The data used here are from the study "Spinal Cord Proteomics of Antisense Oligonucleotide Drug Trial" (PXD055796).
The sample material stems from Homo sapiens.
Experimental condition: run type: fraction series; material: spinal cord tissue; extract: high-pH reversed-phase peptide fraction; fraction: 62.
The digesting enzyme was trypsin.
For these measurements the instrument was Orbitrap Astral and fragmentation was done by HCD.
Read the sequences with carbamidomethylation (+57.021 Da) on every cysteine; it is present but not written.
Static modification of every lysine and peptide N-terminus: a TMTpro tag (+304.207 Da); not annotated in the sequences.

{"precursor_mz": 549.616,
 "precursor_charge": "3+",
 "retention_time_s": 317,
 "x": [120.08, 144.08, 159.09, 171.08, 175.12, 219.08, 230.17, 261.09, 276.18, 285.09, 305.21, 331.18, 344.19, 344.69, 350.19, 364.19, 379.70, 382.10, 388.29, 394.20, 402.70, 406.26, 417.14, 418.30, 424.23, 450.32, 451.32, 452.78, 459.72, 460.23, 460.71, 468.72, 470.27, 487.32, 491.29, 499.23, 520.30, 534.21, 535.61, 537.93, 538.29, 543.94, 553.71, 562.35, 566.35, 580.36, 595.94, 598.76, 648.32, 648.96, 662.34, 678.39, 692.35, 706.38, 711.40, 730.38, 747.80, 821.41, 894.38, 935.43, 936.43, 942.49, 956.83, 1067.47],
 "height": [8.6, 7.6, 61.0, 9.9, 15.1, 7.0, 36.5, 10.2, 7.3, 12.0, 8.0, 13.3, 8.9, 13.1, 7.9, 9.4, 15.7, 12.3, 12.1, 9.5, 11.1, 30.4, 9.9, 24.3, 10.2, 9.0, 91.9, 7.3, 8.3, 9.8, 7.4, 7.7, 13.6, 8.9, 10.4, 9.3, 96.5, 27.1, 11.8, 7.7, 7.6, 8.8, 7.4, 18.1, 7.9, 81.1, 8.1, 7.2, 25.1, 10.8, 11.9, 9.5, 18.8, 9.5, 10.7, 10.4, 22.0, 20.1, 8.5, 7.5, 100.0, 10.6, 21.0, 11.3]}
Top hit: TNWDDMEK (confidence 99%)
Formula: C59[13C]14H113N13[15N]4O23S
Cleavages seen: 7 of 7
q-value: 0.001
Neutral mass: 1645.826 Da
Specificity: one end was not made by the enzyme
Order not fixed by the main ion series: none
Fragment ions: 159.09 is immonium W, 261.09 is ME internal, 305.21 is tag ion, 406.26 is b1, 417.14 is WDD internal, 451.32 is y1, 520.30 is b2, 543.94 is precursor-NH3+++, 562.35 is y2-H2O, 580.36 is y2, 678.39 is a3, 706.38 is b3, 711.40 is y3, 821.41 is b4, 936.43 is b5, 1067.47 is b6